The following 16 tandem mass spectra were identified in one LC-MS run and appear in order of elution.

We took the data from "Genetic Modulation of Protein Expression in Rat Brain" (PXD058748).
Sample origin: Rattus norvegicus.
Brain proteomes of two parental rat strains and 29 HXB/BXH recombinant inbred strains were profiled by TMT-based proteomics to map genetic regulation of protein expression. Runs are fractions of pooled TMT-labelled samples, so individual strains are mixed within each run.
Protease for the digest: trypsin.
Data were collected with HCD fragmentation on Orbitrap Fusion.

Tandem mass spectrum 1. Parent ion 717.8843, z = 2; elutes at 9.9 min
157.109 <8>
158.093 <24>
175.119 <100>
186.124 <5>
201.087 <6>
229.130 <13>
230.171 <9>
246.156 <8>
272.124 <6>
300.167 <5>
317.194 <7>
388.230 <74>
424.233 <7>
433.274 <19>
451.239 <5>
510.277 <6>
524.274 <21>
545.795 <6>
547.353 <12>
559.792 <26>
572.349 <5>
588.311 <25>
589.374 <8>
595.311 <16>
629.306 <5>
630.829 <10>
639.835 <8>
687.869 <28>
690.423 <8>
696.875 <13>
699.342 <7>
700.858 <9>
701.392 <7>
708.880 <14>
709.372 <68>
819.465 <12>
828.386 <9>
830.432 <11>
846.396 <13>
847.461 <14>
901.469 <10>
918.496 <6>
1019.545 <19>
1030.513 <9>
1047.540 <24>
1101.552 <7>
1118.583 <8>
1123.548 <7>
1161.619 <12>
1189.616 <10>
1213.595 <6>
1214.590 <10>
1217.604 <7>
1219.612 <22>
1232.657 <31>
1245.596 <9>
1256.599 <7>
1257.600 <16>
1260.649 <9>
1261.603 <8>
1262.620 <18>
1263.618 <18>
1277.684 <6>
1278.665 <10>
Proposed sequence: [TMTpro]-QREEAEAAAR
Confidence in the match: 99%
Precursor mass error: -0.5 ppm
Bonds covered: 8 of 9
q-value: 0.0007
Marked peaks: 175.119: y1; 246.156: y2; 317.194: y3; 388.230: y4; 588.311: y6; 846.396: y8; 433.274: b1; 589.374: b2; 847.461: b4; 918.496: b5; 1047.540: b6; 524.274: b6^2; 1118.583: b7; 559.792: b7^2; 1189.616: b8; 595.311: b8^2; 1260.649: b9; 630.829: b9^2; 157.109: y1-H2O; 158.093: y1-NH3; 229.130: y2-NH3; 300.167: y3-NH3; 699.342: y7-H2O; 828.386: y8-H2O; 572.349: b2-NH3; 701.392: b3-NH3; 830.432: b4-NH3; 901.469: b5-NH3; 451.239: b5-NH3^2; 1030.513: b6-NH3; 1101.552: b7-NH3; 690.423: a3; 819.465: a4; 1019.545: a6; 1161.619: a8; 1232.657: a9; 708.880: p-H2O^2; 709.372: p-NH3^2; 201.087: int(EA); 272.124: int(AEA)

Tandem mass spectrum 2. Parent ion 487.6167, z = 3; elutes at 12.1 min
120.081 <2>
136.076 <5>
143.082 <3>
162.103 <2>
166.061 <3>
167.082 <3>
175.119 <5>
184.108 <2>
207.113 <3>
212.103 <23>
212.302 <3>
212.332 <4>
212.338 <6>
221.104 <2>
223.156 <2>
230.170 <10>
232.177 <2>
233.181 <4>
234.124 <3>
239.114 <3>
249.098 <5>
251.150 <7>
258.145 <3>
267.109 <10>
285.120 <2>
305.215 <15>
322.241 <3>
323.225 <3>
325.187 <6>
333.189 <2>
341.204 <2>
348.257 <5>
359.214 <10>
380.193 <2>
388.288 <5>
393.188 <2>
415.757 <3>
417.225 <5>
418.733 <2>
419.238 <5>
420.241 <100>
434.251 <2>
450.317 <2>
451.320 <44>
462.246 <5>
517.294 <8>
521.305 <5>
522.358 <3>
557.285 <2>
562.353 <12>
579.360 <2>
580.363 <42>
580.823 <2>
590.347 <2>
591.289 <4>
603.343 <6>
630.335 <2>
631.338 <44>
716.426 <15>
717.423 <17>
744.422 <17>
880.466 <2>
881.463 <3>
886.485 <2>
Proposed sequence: [TMTpro]-DPNLHEK[TMTpro]
Confidence in the match: 99%
Precursor mass error: +0.2 ppm
Bonds covered: 6 of 6
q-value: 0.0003
Marked peaks: 451.320: y1; 580.363: y2; 717.423: y3; 359.214: y3^2; 415.757: y4^2; 521.305: y6^2; 420.241: b1; 517.294: b2; 631.338: b3; 744.422: b4; 562.353: y2-H2O; 603.343: a3; 716.426: a4; 184.108: int(PN-CO); 212.103: int(PN); 223.156: int(LH-CO); 239.114: int(HE-CO); 249.098: int(HE-H2O); 251.150: int(LH); 267.109: int(HE); 325.187: int(PNL); 380.193: int(LHE); 462.246: int(PNLH); 591.289: int(PNLHE); 305.215: whole tag

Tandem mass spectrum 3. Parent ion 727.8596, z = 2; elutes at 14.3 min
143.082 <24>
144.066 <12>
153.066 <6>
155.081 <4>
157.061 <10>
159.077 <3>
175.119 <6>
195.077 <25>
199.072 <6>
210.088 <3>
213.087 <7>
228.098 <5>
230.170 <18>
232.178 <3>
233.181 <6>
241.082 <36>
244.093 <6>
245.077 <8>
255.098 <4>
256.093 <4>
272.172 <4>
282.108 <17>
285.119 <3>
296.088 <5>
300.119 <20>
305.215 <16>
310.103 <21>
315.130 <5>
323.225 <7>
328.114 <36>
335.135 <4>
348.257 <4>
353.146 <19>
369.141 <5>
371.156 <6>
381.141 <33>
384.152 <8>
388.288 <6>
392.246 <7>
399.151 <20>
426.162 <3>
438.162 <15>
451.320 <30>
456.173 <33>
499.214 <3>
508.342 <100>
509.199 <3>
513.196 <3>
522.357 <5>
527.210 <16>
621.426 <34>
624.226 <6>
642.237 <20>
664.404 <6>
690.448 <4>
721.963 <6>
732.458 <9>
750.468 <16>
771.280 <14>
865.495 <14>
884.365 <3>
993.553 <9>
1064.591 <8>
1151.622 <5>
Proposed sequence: [Acetyl]-M[Oxidation]NSAGADEIGK[TMTpro]
Confidence in the match: 99%
Precursor mass error: +0.2 ppm
Bonds covered: 8 of 10
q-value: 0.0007
Marked peaks: 451.320: y1; 508.342: y2; 621.426: y3; 750.468: y4; 865.495: y5; 993.553: y7; 1064.591: y8; 1151.622: y9; 732.458: y4-H2O; 244.093: int(GAD); 315.130: int(AGAD); 305.215: whole tag

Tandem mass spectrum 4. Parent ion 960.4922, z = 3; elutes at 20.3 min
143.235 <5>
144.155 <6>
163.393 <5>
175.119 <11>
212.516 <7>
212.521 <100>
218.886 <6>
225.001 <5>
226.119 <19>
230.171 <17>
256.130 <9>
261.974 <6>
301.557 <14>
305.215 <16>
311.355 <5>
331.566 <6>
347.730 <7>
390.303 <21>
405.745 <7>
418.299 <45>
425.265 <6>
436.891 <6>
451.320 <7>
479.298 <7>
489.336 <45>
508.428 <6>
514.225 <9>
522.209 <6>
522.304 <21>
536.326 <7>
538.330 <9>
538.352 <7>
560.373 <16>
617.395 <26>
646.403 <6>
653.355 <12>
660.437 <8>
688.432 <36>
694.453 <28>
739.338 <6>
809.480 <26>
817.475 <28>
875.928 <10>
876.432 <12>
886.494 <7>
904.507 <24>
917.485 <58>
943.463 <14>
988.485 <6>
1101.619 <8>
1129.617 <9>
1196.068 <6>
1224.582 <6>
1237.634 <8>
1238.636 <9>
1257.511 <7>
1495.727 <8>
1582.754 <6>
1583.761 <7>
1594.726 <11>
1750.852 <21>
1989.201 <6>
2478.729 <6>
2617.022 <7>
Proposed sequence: [TMTpro]-LAAGAESPQPASGNSPSEDDRSK[TMTpro]
Confidence in the match: 99%
Precursor mass error: -0.2 ppm
Bonds covered: 15 of 22
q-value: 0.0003
Marked peaks: 451.320: y1; 538.352: y2; 694.453: y3; 347.730: y3^2; 809.480: y4; 1237.634: y8; 1495.727: y11; 1582.754: y12; 1750.852: y14; 875.928: y14^2; 988.485: y16^2; 1196.068: y21^2; 418.299: b1; 489.336: b2; 560.373: b3; 617.395: b4; 688.432: b5; 817.475: b6; 904.507: b7; 1129.617: b9; 886.494: b7-H2O; 390.303: a1; 660.437: a5; 1101.619: a9; 226.119: int(PQ); 256.130: int(PAS); 514.225: int(PASGNS); 305.215: whole tag; 876.432: y14^2 M+1; 1238.636: y8 M+1; 1583.761: y12 M+1

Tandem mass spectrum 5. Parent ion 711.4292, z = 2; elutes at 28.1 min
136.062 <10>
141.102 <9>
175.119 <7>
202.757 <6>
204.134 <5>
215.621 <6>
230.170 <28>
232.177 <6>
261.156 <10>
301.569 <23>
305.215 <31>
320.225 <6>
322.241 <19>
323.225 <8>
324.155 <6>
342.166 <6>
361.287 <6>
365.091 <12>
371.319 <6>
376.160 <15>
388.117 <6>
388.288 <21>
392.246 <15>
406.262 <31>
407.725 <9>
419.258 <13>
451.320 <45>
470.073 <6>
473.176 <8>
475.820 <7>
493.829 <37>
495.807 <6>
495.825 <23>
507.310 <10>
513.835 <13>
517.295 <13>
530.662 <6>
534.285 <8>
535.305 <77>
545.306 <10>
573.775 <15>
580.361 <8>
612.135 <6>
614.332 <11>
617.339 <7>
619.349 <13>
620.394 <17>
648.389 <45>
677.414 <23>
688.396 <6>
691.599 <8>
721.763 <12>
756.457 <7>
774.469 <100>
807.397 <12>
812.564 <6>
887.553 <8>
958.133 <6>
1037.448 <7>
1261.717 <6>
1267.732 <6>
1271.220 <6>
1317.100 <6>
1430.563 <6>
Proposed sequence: [TMTpro]-TELPPEK[TMTpro]
Confidence in the match: 98%
Precursor mass error: +1.1 ppm
Bonds covered: 6 of 6
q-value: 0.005
Marked peaks: 451.320: y1; 580.361: y2; 677.414: y3; 774.469: y4; 887.553: y5; 406.262: b1; 535.305: b2; 648.389: b3; 756.457: y4-H2O; 517.295: b2-H2O; 507.310: a2; 620.394: a3; 324.155: int(PPE); 305.215: whole tag

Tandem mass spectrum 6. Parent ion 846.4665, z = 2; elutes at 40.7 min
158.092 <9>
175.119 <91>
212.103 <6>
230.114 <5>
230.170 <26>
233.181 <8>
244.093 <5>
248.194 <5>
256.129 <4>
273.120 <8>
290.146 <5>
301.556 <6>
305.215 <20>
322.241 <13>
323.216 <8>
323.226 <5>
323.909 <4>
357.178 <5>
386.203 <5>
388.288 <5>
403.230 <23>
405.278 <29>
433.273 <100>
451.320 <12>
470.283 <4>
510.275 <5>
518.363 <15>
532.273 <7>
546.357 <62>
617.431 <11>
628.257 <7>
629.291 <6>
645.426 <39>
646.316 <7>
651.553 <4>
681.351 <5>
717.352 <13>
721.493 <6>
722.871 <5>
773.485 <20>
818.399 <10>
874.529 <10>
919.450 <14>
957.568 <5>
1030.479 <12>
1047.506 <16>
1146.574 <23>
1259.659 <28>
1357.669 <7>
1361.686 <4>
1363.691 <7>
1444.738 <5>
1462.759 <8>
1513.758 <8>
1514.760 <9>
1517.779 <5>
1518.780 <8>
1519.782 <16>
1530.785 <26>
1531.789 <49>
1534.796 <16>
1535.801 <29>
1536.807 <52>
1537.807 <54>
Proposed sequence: [TMTpro]-QLVQTTANELDR
Confidence in the match: 99%
Precursor mass error: +0.6 ppm
Bonds covered: 11 of 11
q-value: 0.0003
Marked peaks: 175.119: y1; 290.146: y2; 403.230: y3; 532.273: y4; 646.316: y5; 717.352: y6; 818.399: y7; 919.450: y8; 1047.506: y9; 1146.574: y10; 1259.659: y11; 433.273: b1; 546.357: b2; 645.426: b3; 773.485: b4; 874.529: b5; 158.092: y1-NH3; 273.120: y2-NH3; 386.203: y3-NH3; 629.291: y5-NH3; 1030.479: y9-NH3; 957.568: b6-H2O; 405.278: a1; 518.363: a2; 617.431: a3; 212.103: int(QT-H2O); 230.114: int(QT); 244.093: int(NE); 357.178: int(NEL); 305.215: whole tag

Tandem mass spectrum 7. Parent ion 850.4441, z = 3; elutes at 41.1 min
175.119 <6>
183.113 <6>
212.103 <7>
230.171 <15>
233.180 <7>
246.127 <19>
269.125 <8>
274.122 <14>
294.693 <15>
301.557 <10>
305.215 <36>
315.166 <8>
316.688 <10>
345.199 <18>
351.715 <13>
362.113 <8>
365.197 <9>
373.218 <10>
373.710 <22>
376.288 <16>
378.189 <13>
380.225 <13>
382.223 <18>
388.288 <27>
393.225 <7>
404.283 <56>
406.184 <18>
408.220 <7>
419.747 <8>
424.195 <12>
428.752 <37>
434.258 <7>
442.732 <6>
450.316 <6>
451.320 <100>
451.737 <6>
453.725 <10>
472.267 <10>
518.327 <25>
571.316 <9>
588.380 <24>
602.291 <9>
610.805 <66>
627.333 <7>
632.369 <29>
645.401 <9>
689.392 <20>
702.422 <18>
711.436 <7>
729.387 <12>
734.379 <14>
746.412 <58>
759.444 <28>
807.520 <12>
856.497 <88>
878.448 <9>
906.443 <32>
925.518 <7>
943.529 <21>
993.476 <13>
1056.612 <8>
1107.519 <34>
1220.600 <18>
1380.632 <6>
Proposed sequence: [TMTpro]-VNNGGC[Carbamidomethyl]SNLC[Carbamidomethyl]LLSPGGGHK[TMTpro]
Confidence in the match: 99%
Precursor mass error: -1.2 ppm
Bonds covered: 18 of 18
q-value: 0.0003
Marked peaks: 451.320: y1; 588.380: y2; 294.693: y2^2; 645.401: y3; 702.422: y4; 351.715: y4^2; 759.444: y5; 380.225: y5^2; 856.497: y6; 428.752: y6^2; 943.529: y7; 472.267: y7^2; 1056.612: y8; 404.283: b1; 518.327: b2; 632.369: b3; 689.392: b4; 746.412: b5; 906.443: b6; 993.476: b7; 1107.519: b8; 1220.600: b9; 1380.632: b10; 925.518: y7-H2O; 729.387: b5-NH3; 376.288: a1; 878.448: a6; 212.103: int(PGG); 246.127: int(LC[Carbamidomethyl]-CO); 269.125: int(PGGG); 274.122: int(LC[Carbamidomethyl]); 315.166: int(SNL); 362.113: int(C[Carbamidomethyl]SN); 406.184: int(PGGGH); 305.215: whole tag

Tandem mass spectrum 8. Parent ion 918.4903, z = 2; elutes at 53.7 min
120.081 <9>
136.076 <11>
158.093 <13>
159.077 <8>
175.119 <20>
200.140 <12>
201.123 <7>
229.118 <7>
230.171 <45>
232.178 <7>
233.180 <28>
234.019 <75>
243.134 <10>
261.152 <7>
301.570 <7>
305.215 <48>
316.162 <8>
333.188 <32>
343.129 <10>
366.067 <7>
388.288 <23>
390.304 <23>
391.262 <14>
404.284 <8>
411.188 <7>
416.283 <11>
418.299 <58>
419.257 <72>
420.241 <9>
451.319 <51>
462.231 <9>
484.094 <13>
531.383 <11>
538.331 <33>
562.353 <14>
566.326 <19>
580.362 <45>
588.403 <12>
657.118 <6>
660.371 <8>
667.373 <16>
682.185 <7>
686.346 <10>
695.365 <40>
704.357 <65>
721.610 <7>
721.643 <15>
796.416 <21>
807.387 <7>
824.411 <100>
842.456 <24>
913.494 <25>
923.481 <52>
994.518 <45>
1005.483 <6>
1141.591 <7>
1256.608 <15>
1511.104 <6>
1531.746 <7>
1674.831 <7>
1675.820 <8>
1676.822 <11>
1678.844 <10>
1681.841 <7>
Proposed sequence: [TMTpro]-NFEEVAFDEK[TMTpro]
Confidence in the match: 99%
Precursor mass error: +3.4 ppm
Bonds covered: 9 of 9
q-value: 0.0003
Marked peaks: 451.319: y1; 580.362: y2; 842.456: y4; 913.494: y5; 419.257: b1; 566.326: b2; 695.365: b3; 824.411: b4; 923.481: b5; 994.518: b6; 1141.591: b7; 1256.608: b8; 562.353: y2-H2O; 807.387: b4-NH3; 391.262: a1; 538.331: a2; 667.373: a3; 796.416: a4; 201.123: int(EV-CO); 229.118: int(EV); 120.081: imm F; 305.215: whole tag

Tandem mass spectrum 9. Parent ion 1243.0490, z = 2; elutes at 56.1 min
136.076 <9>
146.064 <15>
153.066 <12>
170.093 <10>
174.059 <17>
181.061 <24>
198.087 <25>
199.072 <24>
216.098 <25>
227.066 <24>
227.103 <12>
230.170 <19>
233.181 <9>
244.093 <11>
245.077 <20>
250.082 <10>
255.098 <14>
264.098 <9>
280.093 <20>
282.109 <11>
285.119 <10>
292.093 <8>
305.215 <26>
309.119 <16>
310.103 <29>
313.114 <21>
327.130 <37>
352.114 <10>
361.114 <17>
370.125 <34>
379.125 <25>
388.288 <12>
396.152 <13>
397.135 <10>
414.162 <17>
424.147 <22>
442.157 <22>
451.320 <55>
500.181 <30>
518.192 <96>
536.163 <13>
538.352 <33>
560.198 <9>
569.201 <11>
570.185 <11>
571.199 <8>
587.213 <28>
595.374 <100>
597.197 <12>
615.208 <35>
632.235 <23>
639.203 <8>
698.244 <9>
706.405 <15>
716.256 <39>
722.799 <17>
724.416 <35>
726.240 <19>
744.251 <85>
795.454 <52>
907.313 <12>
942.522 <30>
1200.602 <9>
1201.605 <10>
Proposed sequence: [Acetyl]-MEDM[Oxidation]NEYSNIEEFAEGSK[TMTpro]
Confidence in the match: 85%
Other possibilities: [Acetyl]-M[Oxidation]EDMNEYSNIEEFAEGSK[TMTpro] 5%
The peaks do not settle the modification site.
Precursor mass error: +8.1 ppm
Bonds covered: 8 of 17
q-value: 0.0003
Marked peaks under the best match: 451.320: y1; 538.352: y2; 595.374: y3; 724.416: y4; 795.454: y5; 942.522: y6; 1200.602: y8; 174.059: b1; 706.405: y4-H2O; 615.208: b5-CH4SO; 744.251: b6-CH4SO; 907.313: b7-CH4SO; 146.064: a1; 136.076: imm Y; 305.215: whole tag; 1201.605: y8 M+1

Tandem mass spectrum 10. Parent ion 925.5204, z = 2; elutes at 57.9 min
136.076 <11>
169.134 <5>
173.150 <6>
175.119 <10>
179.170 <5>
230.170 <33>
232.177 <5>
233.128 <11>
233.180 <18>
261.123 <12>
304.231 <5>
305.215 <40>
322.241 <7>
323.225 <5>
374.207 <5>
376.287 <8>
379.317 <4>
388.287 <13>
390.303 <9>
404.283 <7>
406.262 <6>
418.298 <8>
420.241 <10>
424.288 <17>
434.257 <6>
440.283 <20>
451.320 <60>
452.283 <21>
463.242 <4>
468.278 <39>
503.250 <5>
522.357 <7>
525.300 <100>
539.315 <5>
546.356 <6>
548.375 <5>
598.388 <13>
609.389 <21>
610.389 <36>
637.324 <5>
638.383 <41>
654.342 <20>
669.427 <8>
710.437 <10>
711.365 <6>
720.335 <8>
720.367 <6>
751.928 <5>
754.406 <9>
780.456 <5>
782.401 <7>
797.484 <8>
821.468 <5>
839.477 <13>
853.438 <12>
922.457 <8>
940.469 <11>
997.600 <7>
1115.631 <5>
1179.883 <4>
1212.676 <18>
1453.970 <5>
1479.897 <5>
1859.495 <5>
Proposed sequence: [TMTpro]-FSDGAASIQAFK[TMTpro]
Confidence in the match: 99%
Precursor mass error: +1.7 ppm
Bonds covered: 11 of 11
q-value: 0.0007
Marked peaks: 451.320: y1; 598.388: y2; 669.427: y3; 797.484: y4; 997.600: y6; 452.283: b1; 539.315: b2; 654.342: b3; 711.365: b4; 782.401: b5; 853.438: b6; 940.469: b7; 780.456: y4-NH3; 922.457: b7-H2O; 424.288: a1; 754.406: a5; 305.215: whole tag

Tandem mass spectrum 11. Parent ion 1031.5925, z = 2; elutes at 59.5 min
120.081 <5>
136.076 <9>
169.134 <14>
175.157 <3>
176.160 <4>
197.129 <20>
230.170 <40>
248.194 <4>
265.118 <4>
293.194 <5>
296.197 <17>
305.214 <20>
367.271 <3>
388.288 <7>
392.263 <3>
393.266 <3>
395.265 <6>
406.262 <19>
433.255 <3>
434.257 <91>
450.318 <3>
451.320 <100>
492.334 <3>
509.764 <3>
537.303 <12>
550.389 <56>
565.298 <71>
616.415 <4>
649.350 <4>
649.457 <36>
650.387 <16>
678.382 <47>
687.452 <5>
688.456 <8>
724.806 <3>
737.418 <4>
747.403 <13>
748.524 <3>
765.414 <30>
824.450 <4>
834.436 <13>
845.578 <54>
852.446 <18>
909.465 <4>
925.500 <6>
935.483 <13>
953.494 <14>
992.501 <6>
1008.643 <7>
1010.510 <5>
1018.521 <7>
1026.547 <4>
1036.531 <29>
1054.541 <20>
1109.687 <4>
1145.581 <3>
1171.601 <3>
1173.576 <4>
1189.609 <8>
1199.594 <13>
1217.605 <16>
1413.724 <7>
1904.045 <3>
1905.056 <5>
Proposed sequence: [TMTpro]-EMLSSTTYPVVVK[TMTpro]
Confidence in the match: 99%
Precursor mass error: +1.3 ppm
Bonds covered: 12 of 12
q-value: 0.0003
Marked peaks: 451.320: y1; 550.389: y2; 649.457: y3; 748.524: y4; 845.578: y5; 1008.643: y6; 1109.687: y7; 434.257: b1; 565.298: b2; 678.382: b3; 765.414: b4; 852.446: b5; 953.494: b6; 1054.541: b7; 1217.605: b8; 1413.724: b10; 747.403: b4-H2O; 834.436: b5-H2O; 935.483: b6-H2O; 1036.531: b7-H2O; 1199.594: b8-H2O; 406.262: a1; 537.303: a2; 650.387: a3; 737.418: a4; 824.450: a5; 925.500: a6; 1026.547: a7; 1189.609: a8; 169.134: int(PV-CO); 197.129: int(PV); 265.118: int(TY); 296.197: int(PVV); 395.265: int(PVVV); 136.076: imm Y; 305.214: whole tag

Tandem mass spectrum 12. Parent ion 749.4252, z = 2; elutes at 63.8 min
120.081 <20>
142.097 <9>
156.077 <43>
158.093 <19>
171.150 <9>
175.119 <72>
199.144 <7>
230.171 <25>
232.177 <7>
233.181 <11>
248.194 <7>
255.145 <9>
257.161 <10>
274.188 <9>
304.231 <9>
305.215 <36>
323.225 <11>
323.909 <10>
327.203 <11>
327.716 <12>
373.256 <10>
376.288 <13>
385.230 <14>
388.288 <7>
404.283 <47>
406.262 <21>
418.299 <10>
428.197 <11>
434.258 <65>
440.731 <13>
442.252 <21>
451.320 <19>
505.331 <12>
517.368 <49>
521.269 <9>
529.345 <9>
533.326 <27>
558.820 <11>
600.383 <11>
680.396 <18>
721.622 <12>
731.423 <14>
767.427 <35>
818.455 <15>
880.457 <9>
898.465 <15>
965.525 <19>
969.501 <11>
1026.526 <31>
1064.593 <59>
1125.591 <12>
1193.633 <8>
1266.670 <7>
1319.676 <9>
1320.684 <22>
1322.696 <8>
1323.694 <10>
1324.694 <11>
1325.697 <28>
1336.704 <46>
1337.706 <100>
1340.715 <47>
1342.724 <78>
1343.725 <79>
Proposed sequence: [TMTpro]-EVFSMAGVVVR
Confidence in the match: 99%
Precursor mass error: +0.8 ppm
Bonds covered: 10 of 10
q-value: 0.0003
Marked peaks: 175.119: y1; 274.188: y2; 373.256: y3; 529.345: y5; 600.383: y6; 731.423: y7; 818.455: y8; 965.525: y9; 1064.593: y10; 434.258: b1; 533.326: b2; 680.396: b3; 767.427: b4; 898.465: b5; 969.501: b6; 1026.526: b7; 1125.591: b8; 158.093: y1-NH3; 257.161: y2-NH3; 880.457: b5-H2O; 406.262: a1; 505.331: a2; 327.203: int(AGVV); 120.081: imm F; 305.215: whole tag

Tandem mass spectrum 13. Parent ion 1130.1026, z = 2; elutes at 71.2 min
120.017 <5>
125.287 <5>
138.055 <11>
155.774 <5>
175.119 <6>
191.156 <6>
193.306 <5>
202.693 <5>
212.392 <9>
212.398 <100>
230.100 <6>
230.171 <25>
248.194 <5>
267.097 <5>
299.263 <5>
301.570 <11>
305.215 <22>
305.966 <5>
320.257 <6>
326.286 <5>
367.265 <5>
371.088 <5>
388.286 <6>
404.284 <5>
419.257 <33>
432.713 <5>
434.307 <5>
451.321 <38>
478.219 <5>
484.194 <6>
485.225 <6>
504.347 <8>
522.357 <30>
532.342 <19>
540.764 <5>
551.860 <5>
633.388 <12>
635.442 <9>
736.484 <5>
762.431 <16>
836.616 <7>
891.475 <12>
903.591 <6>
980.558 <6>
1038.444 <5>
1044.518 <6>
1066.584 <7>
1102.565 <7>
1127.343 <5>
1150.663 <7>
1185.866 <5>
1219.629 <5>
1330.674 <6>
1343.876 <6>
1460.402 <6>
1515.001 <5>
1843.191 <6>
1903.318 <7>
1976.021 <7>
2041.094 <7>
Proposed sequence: [TMTpro]-NLTEEM[Oxidation]AGLDETIAK[TMTpro]
Confidence in the match: 99%
Precursor mass error: -2.4 ppm
Bonds covered: 11 of 14
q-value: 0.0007
Marked peaks: 451.321: y1; 522.357: y2; 635.442: y3; 736.484: y4; 980.558: y6; 1150.663: y8; 419.257: b1; 532.342: b2; 633.388: b3; 762.431: b4; 891.475: b5; 1102.565: b8-CH4SO; 1330.674: b10-CH4SO; 504.347: a2; 305.215: whole tag

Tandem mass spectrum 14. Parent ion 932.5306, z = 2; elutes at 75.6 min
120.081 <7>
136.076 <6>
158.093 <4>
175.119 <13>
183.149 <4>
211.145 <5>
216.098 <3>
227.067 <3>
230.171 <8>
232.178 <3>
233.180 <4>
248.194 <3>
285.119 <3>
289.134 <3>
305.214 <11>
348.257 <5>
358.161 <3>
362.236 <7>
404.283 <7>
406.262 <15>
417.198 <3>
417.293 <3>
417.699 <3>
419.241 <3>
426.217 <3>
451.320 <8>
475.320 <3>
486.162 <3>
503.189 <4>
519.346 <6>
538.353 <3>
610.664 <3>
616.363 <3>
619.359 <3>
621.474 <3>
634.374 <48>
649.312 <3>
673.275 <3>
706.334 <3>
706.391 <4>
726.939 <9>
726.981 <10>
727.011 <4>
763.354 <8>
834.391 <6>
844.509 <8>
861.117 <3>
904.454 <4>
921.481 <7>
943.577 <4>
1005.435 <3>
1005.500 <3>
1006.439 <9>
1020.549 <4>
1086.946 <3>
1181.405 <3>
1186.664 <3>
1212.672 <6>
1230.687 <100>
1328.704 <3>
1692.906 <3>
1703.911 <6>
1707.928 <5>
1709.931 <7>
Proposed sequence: [TMTpro]-TLDPLVNTSSLIMR
Confidence in the match: 99%
Precursor mass error: +0.3 ppm
Bonds covered: 9 of 13
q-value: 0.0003
Marked peaks: 175.119: y1; 419.241: y3; 619.359: y5; 706.391: y6; 921.481: y8; 1020.549: y9; 1230.687: y11; 406.262: b1; 519.346: b2; 634.374: b3; 844.509: b5; 943.577: b6; 158.093: y1-NH3; 289.134: y2-NH3; 904.454: y8-NH3; 1212.672: y11-H2O; 616.363: b3-H2O; 183.149: int(PL-CO); 211.145: int(PL); 216.098: int(NT); 305.214: whole tag

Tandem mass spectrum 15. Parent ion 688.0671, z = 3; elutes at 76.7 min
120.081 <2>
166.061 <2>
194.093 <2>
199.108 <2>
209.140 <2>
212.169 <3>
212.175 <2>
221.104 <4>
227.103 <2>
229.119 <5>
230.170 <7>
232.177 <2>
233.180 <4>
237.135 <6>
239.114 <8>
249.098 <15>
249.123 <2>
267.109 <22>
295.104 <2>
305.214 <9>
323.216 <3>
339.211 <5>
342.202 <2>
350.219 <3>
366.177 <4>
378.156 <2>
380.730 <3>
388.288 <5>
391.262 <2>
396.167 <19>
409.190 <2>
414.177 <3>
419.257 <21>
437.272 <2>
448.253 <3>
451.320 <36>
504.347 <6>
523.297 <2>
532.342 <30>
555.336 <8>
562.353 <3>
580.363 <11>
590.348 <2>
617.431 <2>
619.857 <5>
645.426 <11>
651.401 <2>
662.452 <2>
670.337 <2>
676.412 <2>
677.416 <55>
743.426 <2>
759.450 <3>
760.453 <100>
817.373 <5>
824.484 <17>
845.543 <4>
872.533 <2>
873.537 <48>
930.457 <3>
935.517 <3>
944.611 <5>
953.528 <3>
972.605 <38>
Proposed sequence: [TMTpro]-NILDLVHEFPEK[TMTpro]
Confidence in the match: 99%
Precursor mass error: +1.9 ppm
Bonds covered: 11 of 11
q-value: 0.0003
Marked peaks: 451.320: y1; 580.363: y2; 677.416: y3; 339.211: y3^2; 824.484: y4; 953.528: y5; 419.257: b1; 532.342: b2; 645.426: b3; 760.453: b4; 873.537: b5; 972.605: b6; 555.336: b7^2; 619.857: b8^2; 562.353: y2-H2O; 935.517: y5-H2O; 743.426: b4-NH3; 391.262: a1; 504.347: a2; 617.431: a3; 845.543: a5; 944.611: a6; 199.108: int(PE-CO); 209.140: int(VH-CO); 227.103: int(PE); 229.119: int(LD); 237.135: int(VH); 239.114: int(HE-CO); 249.098: int(HE-H2O); 267.109: int(HE); 342.202: int(ILD); 350.219: int(LVH); 366.177: int(VHE); 396.167: int(HEF-H2O); 414.177: int(HEF); 120.081: imm F; 305.214: whole tag

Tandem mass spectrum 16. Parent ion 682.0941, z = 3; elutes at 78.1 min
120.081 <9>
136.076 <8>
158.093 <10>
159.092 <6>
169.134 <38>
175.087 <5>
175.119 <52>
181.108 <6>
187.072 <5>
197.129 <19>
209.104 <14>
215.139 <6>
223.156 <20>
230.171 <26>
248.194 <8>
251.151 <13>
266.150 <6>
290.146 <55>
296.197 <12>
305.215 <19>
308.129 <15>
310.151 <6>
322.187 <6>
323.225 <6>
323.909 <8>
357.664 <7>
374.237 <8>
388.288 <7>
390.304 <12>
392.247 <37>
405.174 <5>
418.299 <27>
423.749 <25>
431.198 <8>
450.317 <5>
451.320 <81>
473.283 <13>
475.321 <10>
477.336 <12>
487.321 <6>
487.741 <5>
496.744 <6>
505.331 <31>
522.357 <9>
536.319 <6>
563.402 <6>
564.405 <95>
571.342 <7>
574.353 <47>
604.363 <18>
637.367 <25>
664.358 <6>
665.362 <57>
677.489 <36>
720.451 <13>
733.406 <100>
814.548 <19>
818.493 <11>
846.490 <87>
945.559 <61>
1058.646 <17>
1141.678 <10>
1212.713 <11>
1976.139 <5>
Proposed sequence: [TMTpro]-IGEEIVITAHILK[TMTpro]
Confidence in the match: 99%
Precursor mass error: +0.8 ppm
Bonds covered: 11 of 12
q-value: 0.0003
Marked peaks: 451.320: y1; 564.405: y2; 677.489: y3; 814.548: y4; 418.299: b1; 475.321: b2; 604.363: b3; 733.406: b4; 846.490: b5; 945.559: b6; 1058.646: b7; 1141.678: b8-H2O; 1212.713: b9-H2O; 390.304: a1; 818.493: a5; 181.108: int(AH-CO); 187.072: int(GE); 197.129: int(IT-H2O); 209.104: int(AH); 215.139: int(IT); 223.156: int(HI-CO); 251.151: int(HI); 310.151: int(TAH); 322.187: int(AHI); 305.215: whole tag